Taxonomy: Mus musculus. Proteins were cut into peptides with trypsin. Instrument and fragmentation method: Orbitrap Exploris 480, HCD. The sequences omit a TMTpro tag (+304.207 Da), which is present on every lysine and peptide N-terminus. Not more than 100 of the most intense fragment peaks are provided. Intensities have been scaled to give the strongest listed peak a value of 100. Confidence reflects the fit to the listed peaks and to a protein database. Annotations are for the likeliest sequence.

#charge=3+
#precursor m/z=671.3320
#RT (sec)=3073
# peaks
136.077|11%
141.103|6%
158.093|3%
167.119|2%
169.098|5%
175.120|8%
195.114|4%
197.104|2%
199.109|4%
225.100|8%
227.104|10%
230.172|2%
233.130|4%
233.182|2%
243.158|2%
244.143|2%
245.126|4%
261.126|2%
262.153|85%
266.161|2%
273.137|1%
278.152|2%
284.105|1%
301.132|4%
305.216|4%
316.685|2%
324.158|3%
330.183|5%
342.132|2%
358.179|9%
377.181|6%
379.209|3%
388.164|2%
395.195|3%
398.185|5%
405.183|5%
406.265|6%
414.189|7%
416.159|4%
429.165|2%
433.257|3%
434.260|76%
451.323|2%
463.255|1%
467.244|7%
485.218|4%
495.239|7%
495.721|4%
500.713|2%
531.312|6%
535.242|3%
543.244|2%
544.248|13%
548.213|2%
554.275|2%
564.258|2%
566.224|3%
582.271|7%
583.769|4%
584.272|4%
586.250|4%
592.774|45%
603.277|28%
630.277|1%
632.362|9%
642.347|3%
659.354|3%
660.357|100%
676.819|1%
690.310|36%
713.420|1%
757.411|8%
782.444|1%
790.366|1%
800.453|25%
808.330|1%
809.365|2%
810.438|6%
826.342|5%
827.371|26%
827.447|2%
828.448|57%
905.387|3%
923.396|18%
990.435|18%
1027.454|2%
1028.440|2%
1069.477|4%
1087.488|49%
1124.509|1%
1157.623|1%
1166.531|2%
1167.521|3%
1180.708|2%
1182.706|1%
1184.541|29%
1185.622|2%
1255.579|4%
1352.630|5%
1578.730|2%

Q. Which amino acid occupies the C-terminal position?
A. Arginine, written R.

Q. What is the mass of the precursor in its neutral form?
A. 2010.974 Da, where the mass equals 3 times (m/z − 1.00728).

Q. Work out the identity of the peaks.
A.
  175.120 y1
  262.153 y2
  377.181 y3
  603.277 y5
  690.310 y6
  827.371 y7
  414.189 y7 2+
  990.435 y8
  495.721 y8 2+
  1087.488 y9
  544.248 y9 2+
  1184.541 y10
  592.774 y10 2+
  1255.579 y11
  1352.630 y12
  676.819 y12 2+
  1578.730 y14
  434.260 b1
  531.312 b2
  660.357 b3
  757.411 b4
  828.448 b5
  1185.622 b8
  158.093 y1-NH3
  244.143 y2-H2O
  245.126 y2-NH3
  586.250 y5-NH3
  809.365 y7-H2O
  405.183 y7-H2O 2+
  1069.477 y9-H2O
  535.242 y9-H2O 2+
  1166.531 y10-H2O
  1167.521 y10-NH3
  583.769 y10-H2O 2+
  642.347 b3-H2O
  810.438 b5-H2O
  406.265 a1
  632.362 a3
  800.453 a5
  1157.623 a8
  141.103 internal-PA-CO
  167.119 internal-PP-CO
  169.098 internal-PA
  195.114 internal-PP
  197.104 internal-HS-CO
  199.109 internal-PE-CO
  225.100 internal-HS
  227.104 internal-PE
  233.130 internal-PY-CO
  261.126 internal-PY
  273.137 internal-YH-CO
  301.132 internal-YH
  324.158 internal-PEP
  342.132 internal-PED
  358.179 internal-PPY
  388.164 internal-YHS
  395.195 internal-PEPA
  398.185 internal-PYH
  429.165 internal-SPED
  485.218 internal-PYHS
  495.239 internal-PPYH
  582.271 internal-PPYHS
  136.077 immonium Y
  305.216 cleaved tag
  584.272 y10-H2O 2+ M+1

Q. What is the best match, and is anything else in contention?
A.
  EPEPAPPYHSPEDSR	firm

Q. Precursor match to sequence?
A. m/z calculated: 671.3275. Resulting error: +6.7 ppm.